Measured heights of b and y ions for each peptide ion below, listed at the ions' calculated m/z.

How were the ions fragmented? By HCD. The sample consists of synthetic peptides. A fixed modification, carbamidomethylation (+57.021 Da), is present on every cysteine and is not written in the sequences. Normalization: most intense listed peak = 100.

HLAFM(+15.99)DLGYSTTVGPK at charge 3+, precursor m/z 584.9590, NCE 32
147.113; 2.0% "y1" / 244.166; 9.0% "y2" / 251.150; 20.0% "b2" / 301.187; 30.0% "y3" / 308.649; 30.0% "b5^2" / 322.187; 10.0% "b3"
366.163; 20.0% "b6^2" / 400.255; 9.0% "y4" / 422.705; 2.0% "b7^2" / 426.727; 1.0% "y8^2" / 451.215; 4.0% "b8^2" / 469.256; 34.0% "b4"
501.303; 9.0% "y5" / 602.351; 18.0% "y6" / 616.291; 11.0% "b5" / 689.383; 63.0% "y7" / 731.318; 100.0% "b6" / 844.402; 6.0% "b7"
852.446; 24.0% "y8" / 901.424; 24.0% "b8" / 909.468; 94.0% "y9" / 1022.552; 3.0% "y10" / 1064.487; 2.0% "b9" / 1137.579; 3.0% "y11"

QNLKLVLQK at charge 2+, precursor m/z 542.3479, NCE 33
147.113; 100.0% "y1" / 243.109; 51.0% "b2" / 275.171; 73.0% "y2" / 356.193; 20.0% "b3" / 364.755; 4.0% "y6^2" / 388.255; 64.0% "y3"
405.266; 3.0% "b7^2" / 421.297; 7.0% "y7^2" / 478.319; 13.0% "y8^2" / 484.288; 5.0% "b4" / 487.324; 50.0% "y4" / 597.372; 14.0% "b5"
600.408; 80.0% "y5" / 696.440; 22.0% "b6" / 728.503; 61.0% "y6" / 809.524; 20.0% "b7" / 841.587; 47.0% "y7" / 937.583; 8.0% "b8"
955.630; 14.0% "y8"

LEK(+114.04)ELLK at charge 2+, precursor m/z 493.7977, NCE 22
147.113; 38.0% "y1" / 243.134; 53.0% "b2" / 260.197; 19.0% "y2" / 372.734; 6.0% "y5^2" / 373.281; 5.0% "y3" / 485.272; 32.0% "b3"
502.324; 16.0% "y4" / 614.314; 7.0% "b4" / 727.398; 16.0% "b5" / 744.461; 100.0% "y5" / 840.483; 38.0% "b6" / 873.504; 30.0% "y6"

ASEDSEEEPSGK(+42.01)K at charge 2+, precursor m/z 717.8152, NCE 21
147.113; 16.0% "y1" / 159.076; 8.0% "b2" / 288.119; 7.0% "b3" / 317.218; 3.0% "y2" / 374.240; 7.0% "y3" / 403.146; 23.0% "b4"
461.272; 4.0% "y4" / 490.178; 11.0% "b5" / 558.325; 100.0% "y5" / 574.259; 1.0% "y10^2" / 619.221; 17.0% "b6" / 638.781; 31.0% "y11^2"
682.297; 15.0% "y12^2" / 687.367; 42.0% "y6" / 748.263; 20.0% "b7" / 816.410; 46.0% "y7" / 877.306; 45.0% "b8" / 945.452; 26.0% "y8"
1032.484; 30.0% "y9" / 1061.391; 4.0% "b10" / 1118.412; 2.0% "b11" / 1147.511; 31.0% "y10" / 1276.554; 5.0% "y11" / 1288.518; 14.0% "b12"

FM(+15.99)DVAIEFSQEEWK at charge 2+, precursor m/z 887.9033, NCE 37
147.113; 10.0% "y1" / 295.111; 52.0% "b2" / 333.192; 35.0% "y2" / 410.138; 100.0% "b3" / 462.235; 14.0% "y3" / 509.206; 11.0% "b4"
580.244; 7.0% "b5" / 591.277; 20.0% "y4" / 719.336; 8.0% "y5" / 806.368; 24.0% "y6" / 953.436; 20.0% "y7" / 1082.479; 22.0% "y8"
1195.563; 13.0% "y9" / 1266.600; 15.0% "y10" / 1365.668; 3.0% "y11" / 1480.695; 3.0% "y12"

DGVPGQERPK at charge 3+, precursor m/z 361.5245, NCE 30
147.113; 3.0% "y1" / 173.056; 14.0% "b2" / 244.166; 6.0% "y2" / 272.124; 3.0% "b3" / 329.188; 2.0% "y5^2" / 357.698; 11.0% "y6^2"
400.267; 9.0% "y3" / 406.225; 100.0% "y7^2" / 529.309; 18.0% "y4" / 657.368; 20.0% "y5" / 714.389; 89.0% "y6" / 811.442; 7.0% "y7"

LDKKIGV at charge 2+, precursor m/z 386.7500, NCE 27
118.086; 8.0% "y1" / 175.108; 11.0% "y2" / 229.118; 26.0% "b2" / 272.694; 24.0% "y5^2" / 288.192; 3.0% "y3" / 328.211; 3.0% "b6^2"
330.208; 38.0% "y6^2" / 416.287; 23.0% "y4" / 485.308; 27.0% "b4" / 544.382; 65.0% "y5" / 598.392; 10.0% "b5" / 655.414; 4.0% "b6"
659.409; 100.0% "y6"

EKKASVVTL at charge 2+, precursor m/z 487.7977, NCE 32
132.102; 29.0% "y1" / 233.150; 100.0% "y2" / 258.145; 5.0% "b2" / 386.240; 7.0% "b3" / 422.250; 4.0% "b8^2" / 457.277; 3.0% "b4"
544.309; 3.0% "b5" / 643.377; 17.0% "b6" / 717.451; 5.0% "y7" / 742.446; 29.0% "b7" / 843.493; 8.0% "b8"

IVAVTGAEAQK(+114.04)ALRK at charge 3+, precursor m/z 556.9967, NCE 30
147.113; 2.0% "y1" / 213.160; 17.0% "b2" / 284.197; 7.0% "b3" / 303.214; 3.0% "y2" / 416.298; 2.0% "y3" / 464.788; 1.0% "y7^2"
487.335; 3.0% "y4" / 529.309; 1.0% "y8^2" / 564.828; 3.0% "y9^2" / 593.339; 12.0% "y10^2" / 643.862; 43.0% "y11^2" / 693.397; 19.0% "y12^2"
728.915; 100.0% "y13^2" / 778.449; 16.0% "y14^2" / 857.532; 4.0% "y6" / 928.569; 5.0% "y7" / 1057.611; 4.0% "y8" / 1128.648; 1.0% "y9"
1185.670; 3.0% "y10" / 1286.718; 3.0% "y11"

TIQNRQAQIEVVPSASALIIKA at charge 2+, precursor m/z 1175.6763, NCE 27
218.150; 22.0% "y2" / 331.234; 23.0% "y3" / 444.318; 10.0% "y4" / 557.402; 7.0% "y5" / 628.439; 3.0% "y6" / 641.349; 21.0% "b11^2"
690.883; 22.0% "b12^2" / 715.471; 5.0% "y7" / 812.437; 6.0% "b7" / 818.444; 4.0% "b15^2" / 861.960; 4.0% "b16^2" / 897.479; 15.0% "b17^2"
940.496; 7.0% "b8" / 954.021; 32.0% "b18^2" / 970.593; 50.0% "y10" / 1010.563; 28.0% "b19^2" / 1053.580; 12.0% "b9" / 1067.105; 11.0% "b20^2"
1069.662; 10.0% "y11" / 1131.152; 3.0% "b21^2" / 1182.623; 9.0% "b10" / 1281.691; 25.0% "b11" / 1297.773; 5.0% "y13" / 1380.759; 100.0% "b12"
1793.950; 4.0% "b17" / 1907.035; 4.0% "b18"

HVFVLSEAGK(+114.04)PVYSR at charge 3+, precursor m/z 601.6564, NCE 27
175.119; 2.0% "y1" / 237.135; 13.0% "b2" / 262.151; 2.0% "y2" / 311.171; 15.0% "y5^2" / 342.197; 1.0% "b6^2" / 384.203; 4.0% "b3"
425.214; 7.0% "y3" / 432.240; 6.0% "y6^2" / 460.751; 4.0% "y7^2" / 483.271; 9.0% "b4" / 496.270; 8.0% "y8^2" / 524.283; 4.0% "y4"
591.817; 9.0% "b10^2" / 596.355; 12.0% "b5" / 604.307; 3.0% "y10^2" / 621.336; 100.0% "y5" / 660.849; 3.0% "y11^2" / 683.388; 4.0% "b6"
783.917; 6.0% "y13^2" / 812.430; 11.0% "b7" / 833.452; 2.0% "y14^2" / 863.473; 3.0% "y6" / 883.467; 12.0% "b8" / 920.495; 13.0% "y7"
940.489; 8.0% "b9" / 991.532; 6.0% "y8" / 1120.575; 2.0% "y9" / 1182.627; 4.0% "b10" / 1207.607; 2.0% "y10"

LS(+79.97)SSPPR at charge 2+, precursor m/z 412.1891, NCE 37
175.119; 61.0% "y1" / 272.172; 44.0% "y2" / 281.090; 6.0% "b2" / 369.224; 100.0% "y3" / 456.257; 48.0% "y4" / 543.289; 60.0% "y5"